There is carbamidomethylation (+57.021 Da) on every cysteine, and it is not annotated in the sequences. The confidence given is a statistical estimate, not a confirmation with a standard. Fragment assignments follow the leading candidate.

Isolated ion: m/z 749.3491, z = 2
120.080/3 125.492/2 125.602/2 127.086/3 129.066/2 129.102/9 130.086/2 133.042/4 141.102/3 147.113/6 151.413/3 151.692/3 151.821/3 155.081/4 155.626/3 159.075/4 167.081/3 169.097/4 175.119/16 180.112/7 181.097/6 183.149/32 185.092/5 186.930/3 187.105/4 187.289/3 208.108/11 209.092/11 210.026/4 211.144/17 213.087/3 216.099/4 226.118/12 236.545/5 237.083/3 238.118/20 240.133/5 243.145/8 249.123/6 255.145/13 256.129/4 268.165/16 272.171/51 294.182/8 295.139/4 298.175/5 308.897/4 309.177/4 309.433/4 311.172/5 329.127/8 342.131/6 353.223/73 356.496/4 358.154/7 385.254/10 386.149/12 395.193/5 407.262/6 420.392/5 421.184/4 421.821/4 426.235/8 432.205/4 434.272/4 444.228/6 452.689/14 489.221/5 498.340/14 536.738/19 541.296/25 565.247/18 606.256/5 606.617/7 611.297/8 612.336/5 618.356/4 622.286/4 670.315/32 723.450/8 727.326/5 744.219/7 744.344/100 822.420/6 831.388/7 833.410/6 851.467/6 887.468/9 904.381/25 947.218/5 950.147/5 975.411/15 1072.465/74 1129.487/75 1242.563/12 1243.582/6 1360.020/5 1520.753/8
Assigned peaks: 175.12 = y1 +R; 272.17 = y2 +P; 432.21 = y3 +C; 489.22 = y4 +G; 744.34 = y7 +PSA; 904.38 = y8 +C; 452.69 = y8 2+; 975.41 = y9 +A; 1072.47 = y10 +P; 536.74 = y10 2+; 1129.49 = y11 +G; 565.25 = y11 2+; 1242.56 = y12 +L; 670.32 = y13 2+ +P; 159.08 = b2 +AS; 256.13 = b3 +P; 426.24 = b5 +LG; 255.15 = y2-NH3; 238.12 = b3-H2O; 127.09 = internal GP-CO; 129.07 = internal AG; 141.10 = internal PA-CO; 155.08 = internal GP; 167.08 = internal SP-H2O; 169.10 = internal PA; 183.15 = internal PL-CO; 185.09 = internal SP; 211.14 = internal PL; 216.10 = internal SAG; 226.12 = internal GPA; 268.17 = internal PLG; 298.18 = internal SPL; 329.13 = internal PAC; 386.15 = internal GPAC; 133.04 = imm(C(cam))
Top candidate: ASPLGPACPSAGCPR
Estimated probability: 99%
Monoisotopic mass: 1496.6864 Da; Mass error: -1.8 ppm; Intensity explained: 60%; Cleavages seen: 11 of 14; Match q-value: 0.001; Measured neutral mass: 1496.684 Da; Termini: one end was not made by the enzyme; Order not shown by the fragments: A1-S2, P9-A11

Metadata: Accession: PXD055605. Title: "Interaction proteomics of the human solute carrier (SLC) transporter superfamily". Derived from Homo sapiens. Peptides were produced with trypsin as the protease. Spectra were recorded on Q Exactive using HCD fragmentation.